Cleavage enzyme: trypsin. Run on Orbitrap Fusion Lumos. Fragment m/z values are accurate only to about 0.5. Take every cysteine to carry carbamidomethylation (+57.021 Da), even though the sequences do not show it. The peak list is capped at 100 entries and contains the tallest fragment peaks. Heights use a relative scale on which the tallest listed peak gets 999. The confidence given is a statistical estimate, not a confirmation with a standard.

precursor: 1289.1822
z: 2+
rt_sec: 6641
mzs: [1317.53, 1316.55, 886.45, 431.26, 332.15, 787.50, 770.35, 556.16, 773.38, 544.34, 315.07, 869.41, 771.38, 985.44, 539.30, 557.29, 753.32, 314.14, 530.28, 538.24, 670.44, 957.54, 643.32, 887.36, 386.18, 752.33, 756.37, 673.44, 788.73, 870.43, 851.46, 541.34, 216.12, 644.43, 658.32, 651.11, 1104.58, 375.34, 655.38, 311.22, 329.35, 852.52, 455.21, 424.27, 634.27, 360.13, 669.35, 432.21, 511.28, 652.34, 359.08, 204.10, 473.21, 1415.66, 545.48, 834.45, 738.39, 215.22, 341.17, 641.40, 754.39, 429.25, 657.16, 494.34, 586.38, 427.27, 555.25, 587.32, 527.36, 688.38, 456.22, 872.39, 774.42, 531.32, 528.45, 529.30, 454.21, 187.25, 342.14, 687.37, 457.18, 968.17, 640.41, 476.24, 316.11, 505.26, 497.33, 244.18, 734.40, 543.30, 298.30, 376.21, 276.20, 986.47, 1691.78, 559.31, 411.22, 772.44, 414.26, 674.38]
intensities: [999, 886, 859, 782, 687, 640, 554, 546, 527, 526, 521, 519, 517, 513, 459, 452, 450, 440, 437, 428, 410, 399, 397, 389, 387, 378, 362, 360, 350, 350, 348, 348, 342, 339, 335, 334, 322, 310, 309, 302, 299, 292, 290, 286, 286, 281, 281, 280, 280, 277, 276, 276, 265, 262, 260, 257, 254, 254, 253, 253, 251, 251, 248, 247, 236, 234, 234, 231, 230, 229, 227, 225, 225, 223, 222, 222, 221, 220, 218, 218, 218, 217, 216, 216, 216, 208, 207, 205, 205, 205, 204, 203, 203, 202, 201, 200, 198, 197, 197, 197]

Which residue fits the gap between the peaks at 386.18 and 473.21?
Gap of 87.03 observed, consistent with residue mass 87.03 for serine (S).

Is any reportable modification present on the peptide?
No, none.

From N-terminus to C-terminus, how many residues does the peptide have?
Residue count: 24.

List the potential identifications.
NTLGSTLTVFQVPDFAVNELVQGK
ID confidence: almost certain

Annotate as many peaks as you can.
204.10: y2 | 216.12: b2 | 311.22: b3-18 | 314.14: y3-18 | 332.15: y3 | 386.18: b4 | 414.26: y4-17 | 431.26: y4 | 432.21: y4 13C | 455.21: b5-18 | 473.21: b5 | 527.36: y5-17 | 544.34: y5 | 556.16: b6-18 | 669.35: b7-18 | 673.44: y6 | 674.38: y6 13C | 687.37: b7 | 770.35: b8-18 | 787.50: y7 | 869.41: b9-18 | 870.43: b9-18 13C | 886.45: y8 | 957.54: y9 | 1104.58: y10 | 1316.55: y12 | 1415.66: y13 | 1691.78: b16

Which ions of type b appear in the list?
b2, b4, b5, b7 and b16.

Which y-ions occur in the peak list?
y2, y3, y4, y5, y6, y7, y8, y9, y10, y12 and y13.

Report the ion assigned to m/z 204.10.
m/z 204.10 is assigned as y2, that is, the last 2 residues (GK), charge 1+.

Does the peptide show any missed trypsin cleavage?
No missed cleavages.